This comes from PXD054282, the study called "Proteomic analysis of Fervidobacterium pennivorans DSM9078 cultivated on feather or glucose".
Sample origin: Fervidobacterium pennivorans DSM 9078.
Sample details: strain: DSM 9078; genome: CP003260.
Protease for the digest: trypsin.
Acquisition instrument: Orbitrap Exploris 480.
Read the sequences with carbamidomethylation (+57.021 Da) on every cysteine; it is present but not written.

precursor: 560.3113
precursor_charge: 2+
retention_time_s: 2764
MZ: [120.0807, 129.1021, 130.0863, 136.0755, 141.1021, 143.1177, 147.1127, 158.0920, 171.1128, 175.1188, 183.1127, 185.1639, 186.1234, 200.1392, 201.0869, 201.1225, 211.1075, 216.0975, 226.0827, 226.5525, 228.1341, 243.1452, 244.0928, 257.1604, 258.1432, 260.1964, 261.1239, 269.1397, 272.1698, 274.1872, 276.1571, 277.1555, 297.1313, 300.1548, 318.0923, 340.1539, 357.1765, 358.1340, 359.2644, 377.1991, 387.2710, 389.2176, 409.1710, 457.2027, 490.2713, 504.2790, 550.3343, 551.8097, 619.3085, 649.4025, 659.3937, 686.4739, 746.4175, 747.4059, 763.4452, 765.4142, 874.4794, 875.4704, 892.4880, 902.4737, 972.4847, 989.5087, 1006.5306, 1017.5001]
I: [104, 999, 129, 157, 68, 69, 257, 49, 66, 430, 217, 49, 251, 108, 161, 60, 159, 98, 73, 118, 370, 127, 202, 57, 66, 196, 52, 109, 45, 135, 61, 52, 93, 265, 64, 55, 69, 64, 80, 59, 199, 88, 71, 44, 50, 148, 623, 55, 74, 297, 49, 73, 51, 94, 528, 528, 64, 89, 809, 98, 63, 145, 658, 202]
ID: INENVYIVR (almost certain, 99%)
PTMs: none | Monoisotopic mass: 1118.6084 Da | Matched intensity: 50% | Backbone bonds with an ion: 8 of 8 | Taxon: Fervidobacterium pennivorans | Neutral mass: 1118.608 Da
Fragment ions: 892.4880 = y7, 1006.5306 = y8, 550.3343 = y4, 763.4452 = y6, 175.1188 = y1, 228.1341 = b2, 649.4025 = y5, 244.0928 = internal-NE, 387.2710 = y3, 211.1075 = b2-NH3, 136.0755 = imm(Y), 989.5087 = y8-NH3, 274.1872 = y2, 200.1392 = a2, 216.0975 = internal-NE-CO, 226.0827 = internal-NE-H2O, 357.1765 = b3, 358.1340 = internal-NEN, 874.4794 = y7-H2O, 257.1604 = y2-NH3, 340.1539 = b3-NH3, 277.1555 = internal-YI, 746.4175 = y6-NH3, 158.0920 = y1-NH3, 457.2027 = internal-NENV